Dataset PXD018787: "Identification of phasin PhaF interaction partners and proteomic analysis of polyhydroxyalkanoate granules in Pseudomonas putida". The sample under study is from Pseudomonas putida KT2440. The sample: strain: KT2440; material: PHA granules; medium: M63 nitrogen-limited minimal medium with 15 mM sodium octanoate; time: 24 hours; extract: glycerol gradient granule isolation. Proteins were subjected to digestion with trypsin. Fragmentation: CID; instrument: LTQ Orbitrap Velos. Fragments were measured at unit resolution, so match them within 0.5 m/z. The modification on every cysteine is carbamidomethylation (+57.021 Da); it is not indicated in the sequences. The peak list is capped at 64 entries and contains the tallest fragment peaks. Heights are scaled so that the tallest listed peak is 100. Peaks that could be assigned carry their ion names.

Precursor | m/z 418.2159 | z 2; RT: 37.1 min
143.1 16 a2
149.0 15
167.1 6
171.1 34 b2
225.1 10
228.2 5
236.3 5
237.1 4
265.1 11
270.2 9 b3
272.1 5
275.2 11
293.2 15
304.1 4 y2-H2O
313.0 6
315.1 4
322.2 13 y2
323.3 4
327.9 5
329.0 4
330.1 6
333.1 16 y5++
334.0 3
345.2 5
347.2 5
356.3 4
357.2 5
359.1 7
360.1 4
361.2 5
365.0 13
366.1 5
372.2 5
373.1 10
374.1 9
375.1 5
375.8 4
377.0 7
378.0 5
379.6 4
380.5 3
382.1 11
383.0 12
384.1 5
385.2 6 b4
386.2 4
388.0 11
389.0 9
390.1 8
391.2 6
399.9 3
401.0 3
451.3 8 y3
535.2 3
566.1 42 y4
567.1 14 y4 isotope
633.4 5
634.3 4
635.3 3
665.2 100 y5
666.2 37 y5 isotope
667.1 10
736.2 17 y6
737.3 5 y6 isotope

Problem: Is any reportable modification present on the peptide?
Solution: No.

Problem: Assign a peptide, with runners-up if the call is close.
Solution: VAVDEFR, very high, 99%

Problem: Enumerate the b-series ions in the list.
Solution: b2, b3 and b4.

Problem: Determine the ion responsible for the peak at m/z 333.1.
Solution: That's y5++ at m/z 333.1, in other words the last 5 residues (VDEFR), charge 2+.

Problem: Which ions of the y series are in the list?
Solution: y2, y3, y4, y5 and y6.

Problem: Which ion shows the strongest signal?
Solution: The ion at m/z 665.2 is y5, corresponding to the last 5 residues (VDEFR), charge 1+.